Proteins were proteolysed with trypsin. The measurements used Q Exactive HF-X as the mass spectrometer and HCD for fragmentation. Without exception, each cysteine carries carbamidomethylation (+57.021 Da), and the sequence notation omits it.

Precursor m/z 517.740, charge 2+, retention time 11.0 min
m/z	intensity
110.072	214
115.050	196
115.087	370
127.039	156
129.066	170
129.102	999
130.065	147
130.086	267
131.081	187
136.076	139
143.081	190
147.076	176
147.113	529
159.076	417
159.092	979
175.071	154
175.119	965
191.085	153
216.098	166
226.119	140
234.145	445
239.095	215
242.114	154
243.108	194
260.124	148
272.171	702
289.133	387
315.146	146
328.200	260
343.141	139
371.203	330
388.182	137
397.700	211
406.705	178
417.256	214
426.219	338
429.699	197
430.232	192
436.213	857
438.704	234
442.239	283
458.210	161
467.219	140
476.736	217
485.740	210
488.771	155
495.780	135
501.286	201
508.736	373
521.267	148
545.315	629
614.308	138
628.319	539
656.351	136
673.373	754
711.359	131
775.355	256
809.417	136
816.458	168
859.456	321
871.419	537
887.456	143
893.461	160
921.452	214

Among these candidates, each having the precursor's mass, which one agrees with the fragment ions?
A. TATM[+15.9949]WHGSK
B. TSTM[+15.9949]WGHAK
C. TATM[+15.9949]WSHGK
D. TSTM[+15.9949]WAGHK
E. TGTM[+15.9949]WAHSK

The answer is E.

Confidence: firm
Fragment assignments:
110.072,H immonium
129.102,y1-H2O
130.086,y1-NH3
131.081,a2
147.113,y1
159.076,b2
159.092,W immonium
234.145,y2
242.114,b3-H2O
260.124,b3
371.203,y3
388.182,y6^2
406.705,y7-CH4SO^2
429.699,y7-H2O^2
438.704,y7^2
442.239,y4
458.210,y8-H2O^2
467.219,y8^2
485.740,parent-CH4SO^2
508.736,parent-H2O^2
628.319,y5
711.359,y6-CH4SO
775.355,y6